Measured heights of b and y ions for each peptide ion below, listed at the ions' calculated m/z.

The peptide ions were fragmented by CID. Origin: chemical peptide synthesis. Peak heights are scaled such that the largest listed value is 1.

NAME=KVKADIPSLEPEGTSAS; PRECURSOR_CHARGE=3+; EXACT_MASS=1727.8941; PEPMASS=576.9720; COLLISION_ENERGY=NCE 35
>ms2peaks
1187.579 , 0.01 (y12)
1081.625 , 0.03 (b10)
1074.495 , 0.02 (y11)
977.442 , 0.01 (y10)
952.583 , 0.01 (b9)
890.410 , 0.01 (y9)
839.499 , 0.01 (b8)
812.433 , 1.00 (b16++)
800.907 , 0.02 (y16++)
777.326 , 0.44 (y8)
776.914 , 0.44 (b15++)
752.466 , 0.01 (b7)
751.373 , 0.01 (y15++)
733.398 , 0.31 (b14++)
682.875 , 0.04 (b13++)
655.414 , 0.07 (b6)
654.364 , 0.08 (b12++)
648.284 , 0.26 (y7)
589.843 , 0.01 (b11++)
551.231 , 0.01 (y6)
542.330 , 0.51 (b5)
541.316 , 0.64 (b10++)
476.795 , 0.15 (b9++)
427.303 , 0.01 (b4)
422.188 , 0.01 (y5)
420.253 , 0.02 (b8++)
376.737 , 0.04 (b7++)
365.167 , 0.01 (y4)
356.266 , 0.01 (b3)
328.211 , 0.04 (b6++)
271.668 , 0.01 (b5++)
264.119 , 0.02 (y3)
228.171 , 0.01 (b2)
177.087 , 0.01 (y2)

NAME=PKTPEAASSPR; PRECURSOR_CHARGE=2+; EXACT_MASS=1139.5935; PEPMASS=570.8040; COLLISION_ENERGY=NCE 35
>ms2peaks
1043.548 , 0.01 (y10)
966.489 , 0.01 (b10)
915.453 , 0.61 (y9)
869.436 , 0.01 (b9)
814.405 , 1.00 (y8)
782.404 , 0.01 (b8)
717.353 , 0.02 (y7)
695.372 , 0.02 (b7)
624.335 , 0.01 (b6)
588.310 , 0.07 (y6)
553.298 , 0.06 (b5)
522.278 , 0.07 (y10++)
517.273 , 0.03 (y5)
458.230 , 0.08 (y9++)
446.236 , 0.03 (y4)
435.222 , 0.01 (b9++)
424.255 , 0.01 (b4)
407.706 , 0.02 (y8++)
359.204 , 0.02 (y3)
359.180 , 0.02 (y7++)
348.190 , 0.01 (b7++)
327.203 , 0.24 (b3)
272.172 , 0.01 (y2)
259.140 , 0.01 (y5++)
226.155 , 0.37 (b2)
175.119 , 0.01 (y1)

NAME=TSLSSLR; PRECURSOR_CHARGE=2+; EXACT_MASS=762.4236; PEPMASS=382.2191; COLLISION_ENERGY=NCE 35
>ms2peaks
662.383 , 0.05 (y6)
589.319 , 0.01 (b6)
575.351 , 1.00 (y5)
476.235 , 0.01 (b5)
462.267 , 0.54 (y4)
389.203 , 0.03 (b4)
375.235 , 0.10 (y3)
331.695 , 0.01 (y6++)
302.171 , 0.07 (b3)
288.203 , 0.09 (y2)
288.179 , 0.09 (y5++)
189.087 , 0.35 (b2)
175.119 , 0.01 (y1)

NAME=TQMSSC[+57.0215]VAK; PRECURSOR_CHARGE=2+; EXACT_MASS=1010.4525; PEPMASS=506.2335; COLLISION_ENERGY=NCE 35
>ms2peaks
910.412 , 0.01 (y8)
865.354 , 0.09 (b8)
794.317 , 0.03 (b7)
782.354 , 1.00 (y7)
695.249 , 0.04 (b6)
651.313 , 0.34 (y6)
564.281 , 0.12 (y5)
535.218 , 0.02 (b5)
477.249 , 0.15 (y4)
455.710 , 0.08 (y8++)
448.186 , 0.06 (b4)
391.680 , 0.08 (y7++)
361.154 , 0.07 (b3)
326.160 , 0.01 (y6++)
317.218 , 0.03 (y3)
239.128 , 0.01 (y4++)
230.114 , 0.24 (b2)
218.150 , 0.03 (y2)
147.113 , 0.02 (y1)

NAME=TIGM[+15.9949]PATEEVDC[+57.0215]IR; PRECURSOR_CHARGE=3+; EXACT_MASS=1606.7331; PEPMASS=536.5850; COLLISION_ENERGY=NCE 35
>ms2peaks
1189.552 , 0.01 (y10)
1045.487 , 0.01 (b10)
1021.462 , 0.01 (y8)
946.419 , 0.01 (b9)
817.376 , 0.01 (b8)
791.372 , 0.02 (y6)
753.850 , 0.01 (y13++)
697.308 , 0.13 (y12++)
688.333 , 1.00 (b7)
668.797 , 0.01 (y11++)
662.329 , 0.04 (y5)
587.286 , 0.01 (b6)
563.261 , 0.11 (y4)
516.249 , 0.07 (b5)
511.235 , 0.01 (y8++)
448.234 , 0.03 (y3)
419.196 , 0.03 (b4)
396.189 , 0.01 (y6++)
331.668 , 0.04 (y5++)
288.203 , 0.02 (y2)
282.134 , 0.01 (y4++)
272.160 , 0.01 (b3)
215.139 , 0.11 (b2)
175.119 , 0.01 (y1)

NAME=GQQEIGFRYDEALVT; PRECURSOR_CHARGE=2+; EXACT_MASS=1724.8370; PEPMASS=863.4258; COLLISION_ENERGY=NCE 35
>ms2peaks
1668.823 , 0.01 (y14)
1540.764 , 0.01 (y13)
1507.718 , 0.04 (b13)
1412.706 , 0.01 (y12)
1394.634 , 0.03 (b12)
1323.596 , 0.03 (b11)
1283.663 , 0.01 (y11)
1194.554 , 0.02 (b10)
1170.579 , 0.03 (y10)
1113.557 , 0.01 (y9)
1079.527 , 0.01 (b9)
966.489 , 0.01 (y8)
916.464 , 0.03 (b8)
834.915 , 0.01 (y14++)
810.388 , 0.01 (y7)
803.897 , 1.00 (b14++)
770.886 , 0.01 (y13++)
760.362 , 0.01 (b7)
754.362 , 0.69 (b13++)
697.820 , 0.13 (b12++)
662.302 , 0.01 (b11++)
647.325 , 0.01 (y6)
642.335 , 0.01 (y11++)
613.294 , 0.01 (b6)
585.793 , 0.01 (y10++)
557.282 , 0.01 (y9++)
556.273 , 0.01 (b5)
540.267 , 0.01 (b9++)
532.298 , 0.01 (y5)
458.735 , 0.01 (b8++)
443.188 , 0.01 (b4)
403.255 , 0.01 (y4)
332.218 , 0.01 (y3)
314.146 , 0.01 (b3)

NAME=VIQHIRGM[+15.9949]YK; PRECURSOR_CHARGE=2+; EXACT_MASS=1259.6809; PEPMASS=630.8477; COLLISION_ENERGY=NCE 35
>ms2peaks
1114.583 , 0.20 (b9)
1048.536 , 0.16 (y8)
951.519 , 0.26 (b8)
920.477 , 0.42 (y7)
804.484 , 0.11 (b7)
783.418 , 0.18 (y6)
747.462 , 0.21 (b6)
670.334 , 0.18 (y5)
591.361 , 0.60 (b5)
581.313 , 1.00 (y9++)
557.795 , 0.37 (b9++)
524.771 , 0.83 (y8++)
514.233 , 0.27 (y4)
478.277 , 0.21 (b4)
476.263 , 0.02 (b8++)
460.742 , 0.18 (y7++)
457.212 , 0.10 (y3)
402.746 , 0.03 (b7++)
374.235 , 0.03 (b6++)
341.218 , 0.22 (b3)
310.176 , 0.11 (y2)
296.184 , 0.01 (b5++)
213.160 , 0.05 (b2)

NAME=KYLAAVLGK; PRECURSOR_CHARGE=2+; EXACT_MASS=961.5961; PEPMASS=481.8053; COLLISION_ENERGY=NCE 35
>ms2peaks
834.508 , 1.00 (y8)
816.498 , 0.05 (b8)
759.476 , 0.09 (b7)
671.445 , 0.57 (y7)
646.392 , 0.06 (b6)
558.361 , 0.20 (y6)
547.324 , 0.02 (b5)
487.324 , 0.04 (y5)
476.287 , 0.02 (b4)
417.758 , 0.01 (y8++)
416.287 , 0.04 (y4)
405.250 , 0.04 (b3)
336.226 , 0.01 (y7++)
317.218 , 0.07 (y3)
292.166 , 0.06 (b2)
274.166 , 0.02 (b5++)
244.166 , 0.01 (y5++)
204.134 , 0.05 (y2)
147.113 , 0.01 (y1)

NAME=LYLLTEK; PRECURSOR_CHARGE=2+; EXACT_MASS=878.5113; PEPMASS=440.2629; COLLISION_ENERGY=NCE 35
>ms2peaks
766.435 , 0.09 (y6)
733.413 , 0.01 (b6)
604.370 , 0.25 (b5)
603.371 , 1.00 (y5)
503.323 , 0.03 (b4)
490.287 , 0.14 (y4)
390.239 , 0.08 (b3)
383.721 , 0.01 (y6++)
377.203 , 0.06 (y3)
302.189 , 0.01 (y5++)
277.155 , 0.33 (b2)
276.155 , 0.01 (y2)
147.113 , 0.01 (y1)

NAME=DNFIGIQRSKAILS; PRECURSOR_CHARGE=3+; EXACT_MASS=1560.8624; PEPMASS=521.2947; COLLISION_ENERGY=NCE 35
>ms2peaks
1072.647 , 0.01 (y10)
1031.527 , 0.01 (b9)
1015.626 , 0.01 (y9)
944.495 , 0.01 (b8)
902.542 , 0.01 (y8)
788.394 , 0.01 (b7)
774.483 , 0.01 (y7)
728.917 , 0.48 (b13++)
723.925 , 0.01 (y13++)
672.375 , 0.06 (b12++)
666.904 , 0.83 (y12++)
660.335 , 0.02 (b6)
618.382 , 0.03 (y6)
615.833 , 0.01 (b11++)
593.369 , 0.77 (y11++)
580.315 , 0.01 (b10++)
547.251 , 0.01 (b5)
536.827 , 1.00 (y10++)
531.350 , 0.01 (y5)
516.267 , 0.01 (b9++)
508.317 , 0.10 (y9++)
490.230 , 0.16 (b4)
451.775 , 0.09 (y8++)
403.255 , 0.01 (y4)
387.745 , 0.03 (y7++)
377.146 , 0.23 (b3)
332.218 , 0.03 (y3)
230.077 , 0.24 (b2)
219.134 , 0.02 (y2)

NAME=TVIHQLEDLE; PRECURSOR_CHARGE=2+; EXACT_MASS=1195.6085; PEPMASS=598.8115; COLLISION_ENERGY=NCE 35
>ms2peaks
1049.563 , 0.59 (b9)
996.500 , 0.11 (y8)
936.479 , 0.59 (b8)
883.416 , 0.04 (y7)
821.452 , 0.46 (b7)
746.357 , 0.02 (y6)
692.409 , 0.24 (b6)
618.298 , 0.02 (y5)
579.325 , 0.07 (b5)
548.288 , 0.01 (y9++)
525.285 , 1.00 (b9++)
505.214 , 0.13 (y4)
498.753 , 0.05 (y8++)
468.743 , 0.28 (b8++)
451.266 , 0.09 (b4)
411.229 , 0.03 (b7++)
376.171 , 0.15 (y3)
346.708 , 0.01 (b6++)
314.207 , 0.02 (b3)
290.166 , 0.01 (b5++)
261.145 , 0.17 (y2)
201.123 , 0.08 (b2)

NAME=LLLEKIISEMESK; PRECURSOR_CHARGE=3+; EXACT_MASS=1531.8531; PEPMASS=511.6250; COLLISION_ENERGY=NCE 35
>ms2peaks
1170.680 , 0.01 (b10)
1064.566 , 0.01 (y9)
1039.640 , 0.01 (b9)
936.471 , 0.01 (y8)
910.597 , 0.01 (b8)
823.565 , 0.02 (b7)
823.387 , 0.02 (y7)
710.481 , 0.15 (b6)
710.392 , 0.15 (y12++)
710.303 , 0.15 (y6)
693.881 , 0.01 (b12++)
653.850 , 1.00 (y11++)
650.365 , 0.01 (b11++)
623.271 , 0.01 (y5)
597.397 , 0.08 (b5)
597.308 , 0.08 (y10++)
585.844 , 0.01 (b10++)
532.786 , 0.01 (y9++)
520.324 , 0.01 (b9++)
494.228 , 0.02 (y4)
469.302 , 0.01 (b4)
455.802 , 0.01 (b8++)
412.286 , 0.02 (b7++)
412.197 , 0.02 (y7++)
363.187 , 0.01 (y3)
355.744 , 0.02 (b6++)
355.655 , 0.02 (y6++)
340.259 , 0.01 (b3)
312.139 , 0.01 (y5++)
299.202 , 0.01 (b5++)
247.618 , 0.01 (y4++)
234.145 , 0.01 (y2)
227.175 , 0.08 (b2)
182.097 , 0.01 (y3++)
147.113 , 0.01 (y1)

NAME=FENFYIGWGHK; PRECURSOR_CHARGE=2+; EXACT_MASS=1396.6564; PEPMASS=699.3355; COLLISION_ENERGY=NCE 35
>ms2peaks
1251.558 , 0.25 (b10)
1250.595 , 0.28 (y10)
1121.553 , 0.42 (y9)
1114.499 , 0.04 (b9)
1057.478 , 0.13 (b8)
1007.510 , 0.23 (y8)
871.398 , 0.09 (b7)
860.441 , 0.79 (y7)
814.377 , 0.16 (b6)
626.283 , 0.29 (b10++)
584.294 , 1.00 (y5)
561.280 , 0.81 (y9++)
538.230 , 0.77 (b4)
527.273 , 0.16 (y4)
504.259 , 0.11 (y8++)
391.161 , 0.33 (b3)
349.193 , 0.06 (y6++)
341.193 , 0.19 (y3)
292.651 , 0.01 (y5++)
284.172 , 0.10 (y2)
277.118 , 0.24 (b2)